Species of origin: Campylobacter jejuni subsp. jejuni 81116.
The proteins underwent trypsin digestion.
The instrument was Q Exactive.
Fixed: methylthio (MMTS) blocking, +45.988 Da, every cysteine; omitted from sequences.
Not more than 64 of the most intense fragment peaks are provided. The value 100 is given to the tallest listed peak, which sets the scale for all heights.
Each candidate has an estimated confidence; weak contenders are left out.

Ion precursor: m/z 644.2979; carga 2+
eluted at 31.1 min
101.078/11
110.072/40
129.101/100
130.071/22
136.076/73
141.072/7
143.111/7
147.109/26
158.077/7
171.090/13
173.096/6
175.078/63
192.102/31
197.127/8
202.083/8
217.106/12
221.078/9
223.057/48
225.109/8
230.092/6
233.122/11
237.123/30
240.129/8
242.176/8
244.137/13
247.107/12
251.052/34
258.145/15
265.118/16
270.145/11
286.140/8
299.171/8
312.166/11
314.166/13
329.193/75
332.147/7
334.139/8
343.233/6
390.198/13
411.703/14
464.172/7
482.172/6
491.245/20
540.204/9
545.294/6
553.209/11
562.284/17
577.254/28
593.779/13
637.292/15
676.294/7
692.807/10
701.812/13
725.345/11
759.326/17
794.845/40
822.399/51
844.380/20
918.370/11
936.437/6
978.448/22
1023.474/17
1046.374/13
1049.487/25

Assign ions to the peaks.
{"y4": 390.198, "y5 +T": 491.245, "y6 +A": 562.284, "y7 +Y": 725.345, "y8 +P": 822.399, "y8++": 411.703, "y9 +N": 936.437, "y10 +S": 1023.474, "b2 +YT": 265.118, "y1-H2O": 129.101, "b2-H2O": 247.107, "b3-H2O": 334.139, "a2": 237.123, "immonium Y": 136.076}

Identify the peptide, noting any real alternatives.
{"YTSNPYATGADK": "99%"}

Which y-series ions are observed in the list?
y4, y5, y6, y7, y8, y9 and y10.

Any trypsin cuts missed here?
No missed sites.

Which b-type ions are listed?
b2.

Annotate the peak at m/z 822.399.
m/z: 822.399 | Ion: y8 | Description: the last 8 residues (PYATGADK), charge 1+